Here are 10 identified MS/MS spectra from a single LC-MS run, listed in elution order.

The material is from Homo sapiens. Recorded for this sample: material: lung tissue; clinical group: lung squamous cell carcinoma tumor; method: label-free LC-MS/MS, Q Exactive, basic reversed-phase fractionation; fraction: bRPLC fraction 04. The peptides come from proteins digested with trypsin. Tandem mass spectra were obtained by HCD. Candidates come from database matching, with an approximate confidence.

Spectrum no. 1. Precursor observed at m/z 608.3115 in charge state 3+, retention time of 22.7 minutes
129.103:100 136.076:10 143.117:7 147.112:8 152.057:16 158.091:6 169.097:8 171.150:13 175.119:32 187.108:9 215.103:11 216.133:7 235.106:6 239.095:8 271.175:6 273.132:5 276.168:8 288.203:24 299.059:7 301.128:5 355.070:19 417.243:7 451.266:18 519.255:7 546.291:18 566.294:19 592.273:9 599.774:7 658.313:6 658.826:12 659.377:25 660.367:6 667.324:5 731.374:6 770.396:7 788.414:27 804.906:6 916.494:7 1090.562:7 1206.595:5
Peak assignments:
175.119  y1+
288.203  y2+
417.243  y3+
546.291  y4+
659.377  y5+
788.414  y6+
916.494  y7+
1090.562  y9+
667.324  y11++
731.374  y12++
804.906  y13++
215.103  b2+
158.091  y1-NH3+
271.175  y2-NH3+
770.396  y6-H2O+
658.826  y11-NH3++
187.108  a2+
216.133  SK internal
276.168  FK internal
519.255  DFKQ internal
Peptide call: VDFKQDSSKELEELR 0.99
Calculated mass: 1821.9109 Da
Observed mass: 1821.913 Da

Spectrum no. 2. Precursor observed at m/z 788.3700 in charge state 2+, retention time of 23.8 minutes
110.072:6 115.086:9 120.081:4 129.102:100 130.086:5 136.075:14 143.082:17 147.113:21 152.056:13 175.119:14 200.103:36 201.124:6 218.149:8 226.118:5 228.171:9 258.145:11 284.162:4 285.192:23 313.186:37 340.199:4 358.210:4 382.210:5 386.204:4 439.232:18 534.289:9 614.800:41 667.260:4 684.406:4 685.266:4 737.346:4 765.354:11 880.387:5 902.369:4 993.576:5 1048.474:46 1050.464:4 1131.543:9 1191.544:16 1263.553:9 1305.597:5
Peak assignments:
147.113  y1+
534.289  y5+
765.354  y7+
880.387  y8+
1048.474  y10+
1263.553  y13+
143.082  b1+
200.103  b2+
313.186  b3+
129.102  y1-H2O+
130.086  y1-NH3+
258.145  y2-NH3+
382.210  b4-H2O+
439.232  b5-H2O+
115.086  a1+
285.192  a3+
201.124  LS internal
226.118  GAP internal
Peptide call: [Carbamyl]-VGLSGAPADAC[Carbamidomethyl]STAQK 0.90
Calculated mass: 1574.7359 Da
Observed mass: 1574.725 Da

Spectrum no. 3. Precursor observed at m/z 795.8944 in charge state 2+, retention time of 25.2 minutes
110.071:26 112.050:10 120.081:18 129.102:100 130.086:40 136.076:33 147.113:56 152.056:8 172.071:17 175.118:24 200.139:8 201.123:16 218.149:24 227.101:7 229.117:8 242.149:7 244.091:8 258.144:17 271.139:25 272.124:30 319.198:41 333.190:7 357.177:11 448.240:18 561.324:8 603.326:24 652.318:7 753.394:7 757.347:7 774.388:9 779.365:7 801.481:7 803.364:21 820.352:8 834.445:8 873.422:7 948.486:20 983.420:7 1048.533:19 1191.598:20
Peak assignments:
147.113  y1+
218.149  y2+
319.198  y3+
448.240  y4+
561.324  y5+
834.445  y7+
948.486  y8+
1191.598  y10+
272.124  b2+
757.347  b6+
129.102  y1-H2O+
130.086  y1-NH3+
200.139  y2-H2O+
201.123  y2-NH3+
357.177  LQD internal
Peptide call: [Carbamyl]-DLQDKNC[Carbamidomethyl]LLETAK 0.99
Calculated mass: 1589.7719 Da
Observed mass: 1589.774 Da

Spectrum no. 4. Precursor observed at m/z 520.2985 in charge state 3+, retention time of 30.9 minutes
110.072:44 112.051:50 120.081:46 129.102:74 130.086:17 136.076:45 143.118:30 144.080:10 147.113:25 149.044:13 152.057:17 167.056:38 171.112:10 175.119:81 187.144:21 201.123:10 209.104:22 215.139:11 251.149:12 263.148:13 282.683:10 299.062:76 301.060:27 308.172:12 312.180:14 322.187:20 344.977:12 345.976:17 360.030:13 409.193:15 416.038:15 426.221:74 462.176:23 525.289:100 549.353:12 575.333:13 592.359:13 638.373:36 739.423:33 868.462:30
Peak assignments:
175.119  y1+
312.180  y2+
426.221  y3+
525.289  y4+
263.148  y4++
638.373  y5+
739.423  y6+
868.462  y7+
592.359  b5+
409.193  y3-NH3+
575.333  b5-NH3+
143.118  AV-CO internal
171.112  AV internal
187.144  TL-CO internal
209.104  HA internal
215.139  TL internal
251.149  LH internal
308.172  HAV internal
322.187  LHA internal
110.072  immonium H
Peptide call: [Carbamyl]-KLHAVVETLVNHR 0.99
Calculated mass: 1557.8740 Da
Observed mass: 1557.874 Da

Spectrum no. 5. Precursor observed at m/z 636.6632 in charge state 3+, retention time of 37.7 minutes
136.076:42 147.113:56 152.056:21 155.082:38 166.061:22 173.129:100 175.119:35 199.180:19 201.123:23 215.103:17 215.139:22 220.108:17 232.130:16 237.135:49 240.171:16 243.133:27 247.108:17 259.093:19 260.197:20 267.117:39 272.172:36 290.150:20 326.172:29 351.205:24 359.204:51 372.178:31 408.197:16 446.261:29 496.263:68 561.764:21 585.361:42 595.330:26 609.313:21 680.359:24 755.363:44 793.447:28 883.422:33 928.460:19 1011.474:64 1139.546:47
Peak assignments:
175.119  y1+
272.172  y2+
359.204  y3+
496.263  y4+
595.330  y5+
755.363  y6+
883.422  y7+
1011.474  y9+
1139.546  y10+
561.764  y10-NH3++
372.178  LEE internal
Peptide call: [Carbamyl]-KLEELIQGAQC[Carbamidomethyl]VHSPR 0.99
Calculated mass: 1906.9683 Da
Observed mass: 1906.968 Da

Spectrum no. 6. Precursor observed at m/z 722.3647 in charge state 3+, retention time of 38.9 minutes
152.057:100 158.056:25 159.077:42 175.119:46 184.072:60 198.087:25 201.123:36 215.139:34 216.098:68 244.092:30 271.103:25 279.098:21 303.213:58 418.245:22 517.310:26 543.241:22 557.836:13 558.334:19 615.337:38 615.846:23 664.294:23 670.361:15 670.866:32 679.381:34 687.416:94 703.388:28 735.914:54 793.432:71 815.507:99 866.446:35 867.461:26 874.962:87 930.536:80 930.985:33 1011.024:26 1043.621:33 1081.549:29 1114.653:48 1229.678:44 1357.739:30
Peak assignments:
303.213  y2+
418.245  y3+
517.310  y4+
687.416  y6+
815.507  y7+
930.536  y8+
1043.621  y9+
1114.653  y10+
557.836  y10++
1229.678  y11+
615.337  y11++
1357.739  y12+
679.381  y12++
735.914  y13++
793.432  y14++
874.962  y15++
1011.024  y18++
670.361  y12-H2O++
670.866  y12-NH3++
866.446  y15-NH3++
184.072  b2-H2O+
271.103  b3-H2O+
198.087  SQ-H2O internal
216.098  SQ internal
244.092  QD internal
279.098  YD internal
Peptide call: [Carbamyl]-TGSQYDIQDAIDKGLVDRK 0.99
Calculated mass: 2164.0760 Da
Observed mass: 2164.072 Da

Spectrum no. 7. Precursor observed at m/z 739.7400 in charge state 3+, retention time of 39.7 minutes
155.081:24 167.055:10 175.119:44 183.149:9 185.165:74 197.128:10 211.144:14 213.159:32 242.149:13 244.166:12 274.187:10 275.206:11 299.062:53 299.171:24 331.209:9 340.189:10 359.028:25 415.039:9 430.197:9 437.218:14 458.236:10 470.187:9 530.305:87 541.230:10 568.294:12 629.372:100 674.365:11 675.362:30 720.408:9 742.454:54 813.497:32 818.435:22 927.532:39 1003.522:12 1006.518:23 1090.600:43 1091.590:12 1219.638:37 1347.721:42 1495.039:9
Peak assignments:
175.119  y1+
274.187  y2+
331.209  y3+
530.305  y5+
629.372  y6+
742.454  y7+
813.497  y8+
927.532  y9+
1090.600  y10+
1219.638  y11+
1347.721  y12+
674.365  y12++
213.159  b2+
185.165  a2+
242.149  LQ internal
299.171  QAV internal
Peptide call: VLQTEQAVKEYNALVAQGVR via the M+1 peak 0.90
Calculated mass: 2215.1961 Da
Observed mass: 2216.198 Da (M+1 peak)

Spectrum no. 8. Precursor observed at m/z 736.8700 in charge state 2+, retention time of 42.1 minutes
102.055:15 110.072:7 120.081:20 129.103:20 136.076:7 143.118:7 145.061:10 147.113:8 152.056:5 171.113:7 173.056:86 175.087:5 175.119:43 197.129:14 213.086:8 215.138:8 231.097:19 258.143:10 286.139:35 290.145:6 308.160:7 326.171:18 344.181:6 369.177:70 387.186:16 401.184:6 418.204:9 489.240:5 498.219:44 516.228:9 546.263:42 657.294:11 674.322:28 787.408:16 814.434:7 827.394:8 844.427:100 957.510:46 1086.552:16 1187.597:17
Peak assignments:
175.119  y1+
290.145  y2+
418.204  y3+
489.240  y4+
546.263  y5+
674.322  y6+
787.408  y7+
844.427  y8+
957.510  y9+
1086.552  y10+
1187.597  y11+
173.056  b1+
286.139  b2+
387.186  b3+
516.228  b4+
657.294  y6-NH3+
827.394  y8-NH3+
369.177  b3-H2O+
498.219  b4-H2O+
145.061  a1+
258.143  a2+
143.118  IG-CO internal
171.113  IG internal
197.129  IT-H2O internal
213.086  TE-H2O internal
215.138  IT internal
231.097  TE internal
326.171  ITE-H2O internal
344.181  ITE internal
102.055  immonium E
Peptide call: [Carbamyl]-EITEIGLQGAQDR 0.99
Calculated mass: 1471.7267 Da
Observed mass: 1471.725 Da

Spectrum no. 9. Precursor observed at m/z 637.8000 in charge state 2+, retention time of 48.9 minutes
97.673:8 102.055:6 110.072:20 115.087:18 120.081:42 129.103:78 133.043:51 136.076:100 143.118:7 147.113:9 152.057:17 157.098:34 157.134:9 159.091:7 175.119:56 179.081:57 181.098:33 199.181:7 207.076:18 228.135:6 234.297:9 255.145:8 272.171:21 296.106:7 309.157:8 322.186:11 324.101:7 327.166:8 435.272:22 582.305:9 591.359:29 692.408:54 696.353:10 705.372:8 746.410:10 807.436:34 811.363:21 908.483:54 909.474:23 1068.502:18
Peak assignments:
175.119  y1+
322.186  y2+
435.272  y3+
591.359  y5+
692.408  y6+
807.436  y7+
908.483  y8+
1068.502  y9+
207.076  b1+
179.081  a1+
129.103  GV-CO internal
157.098  GV internal
120.081  immonium F
133.043  immonium C(cam)
136.076  immonium Y
Peptide call: [Carbamyl]-YC[Carbamidomethyl]TDTGVLFR 0.90
Calculated mass: 1273.5761 Da
Observed mass: 1273.585 Da

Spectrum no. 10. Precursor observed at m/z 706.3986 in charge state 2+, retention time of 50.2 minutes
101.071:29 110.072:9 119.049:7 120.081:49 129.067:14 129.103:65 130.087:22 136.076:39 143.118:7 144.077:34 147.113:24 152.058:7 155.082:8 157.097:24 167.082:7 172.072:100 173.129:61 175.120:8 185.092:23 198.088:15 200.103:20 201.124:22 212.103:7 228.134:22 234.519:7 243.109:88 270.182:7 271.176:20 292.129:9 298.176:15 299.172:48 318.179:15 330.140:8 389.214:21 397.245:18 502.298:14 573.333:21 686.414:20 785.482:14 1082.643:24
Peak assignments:
147.113  y1+
318.179  y3+
389.214  y4+
502.298  y5+
573.333  y6+
686.414  y7+
785.482  y8+
1082.643  y11+
172.072  b1+
243.109  b2+
330.140  b3+
129.103  y1-H2O+
130.087  y1-NH3+
144.077  a1+
129.067  AG internal
157.097  SP-CO internal
167.082  SP-H2O internal
173.129  SI-CO internal
185.092  SP internal
201.124  SI internal
298.176  PSI internal
397.245  PSIV internal
101.071  immonium Q
Peptide call: [Carbamyl]-QASPSIVIALAGNK 0.99
Calculated mass: 1410.7831 Da
Observed mass: 1410.783 Da